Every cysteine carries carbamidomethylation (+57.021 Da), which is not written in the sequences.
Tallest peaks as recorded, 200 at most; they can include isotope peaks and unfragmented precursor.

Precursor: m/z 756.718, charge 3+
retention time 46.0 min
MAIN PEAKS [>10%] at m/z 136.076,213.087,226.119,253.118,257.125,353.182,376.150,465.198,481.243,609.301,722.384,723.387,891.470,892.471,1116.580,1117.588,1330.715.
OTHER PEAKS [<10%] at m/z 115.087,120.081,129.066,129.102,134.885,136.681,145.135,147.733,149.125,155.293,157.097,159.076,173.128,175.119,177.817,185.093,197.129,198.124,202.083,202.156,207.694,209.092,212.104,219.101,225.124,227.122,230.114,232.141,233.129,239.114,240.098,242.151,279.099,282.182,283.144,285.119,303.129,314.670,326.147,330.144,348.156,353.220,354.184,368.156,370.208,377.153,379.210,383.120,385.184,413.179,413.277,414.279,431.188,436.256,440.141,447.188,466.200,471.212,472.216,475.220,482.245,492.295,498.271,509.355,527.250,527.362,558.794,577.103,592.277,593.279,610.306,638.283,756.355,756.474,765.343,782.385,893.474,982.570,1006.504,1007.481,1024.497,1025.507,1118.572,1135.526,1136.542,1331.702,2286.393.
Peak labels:
mz,ion
175.119,y1 +R
232.141,y2 +G
379.210,y3 +F
492.295,y4 +I
891.470,y8
1116.580,y10 +PQ
558.794,y10^2
225.124,b2 +(-17.03)-QL
353.182,b3 +Q
481.243,b4 +Q
609.301,b5 +Q
722.384,b6 +L
1024.497,b9 +SNT
592.277,b5-17
1006.504,b9-18
1007.481,b9-17
1135.526,b10-17
197.129,a2
157.097,int. PS-28
185.093,int. PS
198.124,int. QP-28
202.083,int. SN
212.104,int. TQ-18
226.119,int. QP
230.114,int. TQ
242.151,int. LQ
257.125,int. QQ
285.119,int. SNT-18
303.129,int. SNT
370.208,int. LQQ
385.184,int. QQQ
431.188,int. SNTQ
498.271,int. LQQQ
120.081,imm. F
227.122,int. QP isotope
354.184,b3 isotope
482.245,b4 isotope
593.279,b5-17 isotope
610.306,b5 isotope
723.387,b6 isotope
892.471,y8 isotope
893.474,y8 2nd isotope
1025.507,b9 isotope
1117.588,y10 isotope
Sequence: (-17.03)-QLQQQLSNTQPQPSTNIFGR
Posterior probability: 99%
Modifications: cyclisation to pyroglutamate on the N-terminus
Chemical formula: C97H154N30O33
Observed mass: 2267.132 Da

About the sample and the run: organism=Homo sapiens. Protein cleavage by trypsin. Fragmentation by HCD.